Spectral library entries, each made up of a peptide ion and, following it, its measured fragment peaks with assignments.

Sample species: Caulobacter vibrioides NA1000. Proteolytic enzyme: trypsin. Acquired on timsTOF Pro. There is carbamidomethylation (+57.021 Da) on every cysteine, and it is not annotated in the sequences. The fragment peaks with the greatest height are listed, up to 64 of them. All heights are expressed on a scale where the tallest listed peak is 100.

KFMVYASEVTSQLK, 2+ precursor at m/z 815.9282
[276.17,1%] b2
[389.20,1%] b3-H2O
[407.21,2%] b3
[475.28,2%] y4
[478.28,2%] a4
[506.28,5%] b4
[576.33,3%] y5
[669.34,2%] b5
[675.40,1%] y6
[712.39,1%] a6
[740.38,2%] b6
[804.45,1%] y7
[827.41,1%] b7
[891.48,4%] y8
[962.51,5%] y9
[1125.58,6%] y10
[1224.65,2%] y11
[1502.76,2%] y13
[1613.83,3%]
[1630.77,1%]
[1630.85,100%] p
Estimated confidence: 99%